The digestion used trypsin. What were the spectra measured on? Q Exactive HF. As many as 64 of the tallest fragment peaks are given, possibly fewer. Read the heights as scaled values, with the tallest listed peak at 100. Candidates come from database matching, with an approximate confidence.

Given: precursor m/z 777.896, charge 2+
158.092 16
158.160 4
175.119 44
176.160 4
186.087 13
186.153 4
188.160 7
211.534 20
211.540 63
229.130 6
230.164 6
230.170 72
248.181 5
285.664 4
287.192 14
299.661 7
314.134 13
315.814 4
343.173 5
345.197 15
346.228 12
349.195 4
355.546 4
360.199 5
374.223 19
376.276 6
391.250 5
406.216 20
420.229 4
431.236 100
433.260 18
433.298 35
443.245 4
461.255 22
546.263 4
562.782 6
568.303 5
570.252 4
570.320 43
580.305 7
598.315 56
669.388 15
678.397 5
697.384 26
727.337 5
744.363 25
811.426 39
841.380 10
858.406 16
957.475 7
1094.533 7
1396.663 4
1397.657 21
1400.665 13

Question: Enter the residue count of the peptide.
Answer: Residue count: 13.

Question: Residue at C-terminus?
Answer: It is arginine (R).

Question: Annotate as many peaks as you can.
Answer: 158.092 -> y1-NH3 | 175.119 -> y1 | 186.087 -> internal-AN | 229.130 -> y2-NH3 | 230.170 -> tag ion | 287.192 -> b1 | 314.134 -> internal-PTD | 343.173 -> y3-NH3 | 346.228 -> a2 | 360.199 -> y3 | 374.223 -> b2 | 406.216 -> b6²⁺ | 431.236 -> y4 | 433.260 -> a3 | 443.245 -> b3-H2O | 461.255 -> b3 | 546.263 -> y5 | 562.782 -> b9²⁺ | 570.252 -> internal-PTDANA | 570.320 -> a4 | 580.305 -> b4-H2O | 598.315 -> b4 | 669.388 -> a5 | 697.384 -> b5 | 727.337 -> y7-NH3 | 744.363 -> y7 | 811.426 -> b6 | 841.380 -> y8-NH3 | 858.406 -> y8 | 957.475 -> y9 | 1094.533 -> y10

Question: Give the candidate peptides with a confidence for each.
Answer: (+229.16)-GSSHVNPTDANAR
Confidence: very strong

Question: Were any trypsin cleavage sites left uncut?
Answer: No site was missed.

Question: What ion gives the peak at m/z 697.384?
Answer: The ion b5 accounts for m/z 697.384: the first 5 residues (GSSHV), charge 1+.